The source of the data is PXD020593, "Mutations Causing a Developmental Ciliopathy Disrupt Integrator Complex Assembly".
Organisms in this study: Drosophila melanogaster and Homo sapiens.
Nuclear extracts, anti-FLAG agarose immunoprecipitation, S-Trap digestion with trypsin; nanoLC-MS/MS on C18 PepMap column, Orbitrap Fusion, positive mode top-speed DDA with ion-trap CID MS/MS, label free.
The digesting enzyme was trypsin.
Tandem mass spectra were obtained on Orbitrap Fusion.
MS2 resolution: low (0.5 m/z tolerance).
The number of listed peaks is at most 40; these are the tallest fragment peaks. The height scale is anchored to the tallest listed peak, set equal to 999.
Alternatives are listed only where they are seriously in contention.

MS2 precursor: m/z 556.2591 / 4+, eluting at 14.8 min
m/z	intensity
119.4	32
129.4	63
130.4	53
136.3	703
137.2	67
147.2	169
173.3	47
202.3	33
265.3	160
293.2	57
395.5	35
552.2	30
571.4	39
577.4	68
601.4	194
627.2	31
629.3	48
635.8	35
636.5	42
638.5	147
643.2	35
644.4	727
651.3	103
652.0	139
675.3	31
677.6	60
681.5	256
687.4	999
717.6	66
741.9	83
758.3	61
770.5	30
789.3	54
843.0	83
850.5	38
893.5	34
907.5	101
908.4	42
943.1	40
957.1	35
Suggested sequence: YEELRDDNRLEPDGC(cam)NVK (prob. 90%)
PTMs: carbamidomethylation on C15
Molecular formula: C91H144N28O35S
Mass error: +0.2 ppm
Explained intensity: 57%
Bonds covered: 7 of 17
Protein: Large ribosomal subunit protein uL16 (RpL10, O61231)
Location: 181-198
Measured neutral mass: 2221.007 Da
Fragment annotation: y1 = 147.2, y5 = 577.4, y11(2+) = 651.3, y15(3+) = 601.4, y17(3+) = 687.4, b2 = 293.2, b11(2+) = 717.6, b14-18(2+) = 843.0, a2 = 265.3, a7 = 893.5, y17-18(3+) or y17-17(3+) = 681.5, imm. Y = 136.3